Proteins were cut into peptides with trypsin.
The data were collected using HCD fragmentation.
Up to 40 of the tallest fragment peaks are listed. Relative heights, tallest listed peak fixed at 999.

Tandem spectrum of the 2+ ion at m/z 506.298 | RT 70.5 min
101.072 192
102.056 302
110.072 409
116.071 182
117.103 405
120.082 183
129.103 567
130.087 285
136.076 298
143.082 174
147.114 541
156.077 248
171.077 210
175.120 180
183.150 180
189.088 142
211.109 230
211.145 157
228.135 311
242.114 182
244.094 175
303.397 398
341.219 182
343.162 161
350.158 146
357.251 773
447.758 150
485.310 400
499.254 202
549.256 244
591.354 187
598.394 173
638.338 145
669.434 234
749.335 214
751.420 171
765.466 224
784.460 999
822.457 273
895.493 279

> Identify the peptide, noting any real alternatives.
VQDAIGAPIK (prob. 99%)

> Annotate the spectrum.
101.072,immonium Q
129.103,y1-H2O
130.087,y1-NH3
147.114,y1
183.150,internal-PI-CO
211.109,b2-NH3
211.145,internal-PI
228.135,b2
244.094,internal-QD
343.162,b3
357.251,y3
447.758,y9-H2O 2+
485.310,y5
598.394,y6
669.434,y7
784.460,y8
895.493,y9-NH3

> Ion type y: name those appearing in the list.
y1, y3, y5, y6, y7 and y8.

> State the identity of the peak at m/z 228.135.
m/z 228.135 = b2; the first 2 residues (VQ), charge 1+.

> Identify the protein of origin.
Mitochondrial import inner membrane translocase subunit Tim21 (Dmel\CG7382, Q9VMR0), residues 123 to 132.